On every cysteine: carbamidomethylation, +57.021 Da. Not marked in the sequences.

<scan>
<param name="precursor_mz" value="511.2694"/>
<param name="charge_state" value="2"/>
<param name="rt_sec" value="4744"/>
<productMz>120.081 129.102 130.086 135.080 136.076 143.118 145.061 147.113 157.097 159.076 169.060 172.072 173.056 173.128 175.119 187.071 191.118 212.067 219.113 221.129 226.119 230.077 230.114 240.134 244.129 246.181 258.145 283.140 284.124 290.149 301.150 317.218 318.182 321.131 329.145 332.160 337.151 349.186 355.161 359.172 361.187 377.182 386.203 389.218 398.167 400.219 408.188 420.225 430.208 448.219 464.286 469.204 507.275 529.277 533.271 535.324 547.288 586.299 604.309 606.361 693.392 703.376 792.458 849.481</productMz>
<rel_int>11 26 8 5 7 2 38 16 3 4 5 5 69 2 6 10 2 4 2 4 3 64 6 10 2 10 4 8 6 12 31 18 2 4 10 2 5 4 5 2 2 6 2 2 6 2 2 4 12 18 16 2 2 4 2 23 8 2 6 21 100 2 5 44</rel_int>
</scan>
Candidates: {"(+43.01)-EGVSAAFAVK": "probable, 90%"}
Mods: carbamylation on the N-terminus; Molecular formula: C45H72N12O15; Monoisotopic mass: 1020.5240 Da; Precursor error: +0.2 ppm; Intensity explained: 80%; Protein: eIF5-mimic protein 2 (BZW1, Q7L1Q6); Residues: 179-188; Protein's organism: Homo sapiens; Precursor neutral mass: 1020.524 Da; Residues whose order the peaks leave open: none
Assigned peaks: y1 147.113, y2 246.181, y3 317.218, y4 464.286, y5 535.324, y6 606.361, y7 693.392, y8 792.458, y9 849.481, b1 173.056, b2 230.077, b3 329.145, y1-H2O 129.102, y1-NH3 130.086, b2-H2O 212.067, b4-H2O 398.167, b5-H2O 469.204, a1 145.061, a3 301.150, int GV 157.097, int SA 159.076, int AF-CO 191.118, int AF 219.113, int GVS-H2O 226.119, int SAA 230.114, int VSA-H2O 240.134, int GVS 244.129, int VSA 258.145, int AAF 290.149, int FAV 318.182, int AAFA 361.187, int SAAF 377.182, int AFAV 389.218, Imm-F 120.081

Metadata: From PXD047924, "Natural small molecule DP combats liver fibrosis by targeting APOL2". Origin (species): Homo sapiens. Sample details: strain: LX-2; material: hepatic stellate cells (live-cell labeling); comparison: 20 µM DP-PT probe versus 20 µM DP-PT probe plus 100 µM DP. Digest: trypsin. Instrument and fragmentation method: Q Exactive, HCD.